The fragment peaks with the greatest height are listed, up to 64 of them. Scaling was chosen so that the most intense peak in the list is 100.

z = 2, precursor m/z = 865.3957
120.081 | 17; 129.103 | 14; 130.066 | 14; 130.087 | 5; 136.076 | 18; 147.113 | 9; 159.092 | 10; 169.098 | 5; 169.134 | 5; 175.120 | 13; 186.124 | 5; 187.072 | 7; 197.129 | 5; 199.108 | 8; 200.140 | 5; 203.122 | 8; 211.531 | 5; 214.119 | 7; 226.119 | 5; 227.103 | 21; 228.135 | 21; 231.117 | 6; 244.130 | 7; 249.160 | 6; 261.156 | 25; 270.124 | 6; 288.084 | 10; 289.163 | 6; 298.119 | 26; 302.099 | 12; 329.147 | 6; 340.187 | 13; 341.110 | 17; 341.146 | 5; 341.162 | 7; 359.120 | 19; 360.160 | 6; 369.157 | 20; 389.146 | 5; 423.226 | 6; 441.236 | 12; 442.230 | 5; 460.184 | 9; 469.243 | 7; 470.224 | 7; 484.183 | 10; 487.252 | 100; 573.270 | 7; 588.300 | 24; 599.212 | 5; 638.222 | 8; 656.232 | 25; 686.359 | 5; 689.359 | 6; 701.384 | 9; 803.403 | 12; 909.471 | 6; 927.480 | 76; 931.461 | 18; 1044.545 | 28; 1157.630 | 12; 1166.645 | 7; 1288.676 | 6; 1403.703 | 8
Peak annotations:
147.113 y1 +K
261.156 y2 +N
487.252 y4 +PE
588.300 y5 +T
701.384 y6 +L
927.480 y8 +PE
298.119 b2 +[-17.0265]-QW
369.157 b3 +A
484.183 b4 +D
599.212 b5 +D
656.232 b6 +G
129.103 y1-H2O
130.087 y1-NH3
244.130 y2-NH3
469.243 y4-H2O
470.224 y4-NH3
909.471 y8-H2O
638.222 b6-H2O
270.124 a2
341.162 a3
187.072 int AD
199.108 int TP
227.103 int PE
288.084 int DDG
302.099 int ADD
340.187 int PEL
341.146 int PEN
359.120 int ADDG
441.236 int PELT
120.081 F immonium
159.092 W immonium
Peptide: [-17.0265]-QWADDGFPELTPENK
Estimated probability: 99%
Runners-up: none
Modified residues: cyclisation to pyroglutamate on the N-terminus; Monoisotopic mass: 1728.7631 Da; Precursor error: +7.9 ppm; Intensity explained: 64%; Cleavages seen: 11 of 14; Observed mass: 1728.777 Da

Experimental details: Sample details: material: groundwater filter biomass (0.2 µm); setting: karstic carbonate rock aquifer groundwater; extract: phenol-chloroform protein extract, in-gel tryptic digest. The digesting enzyme was trypsin. Measured on Q Exactive HF (HCD).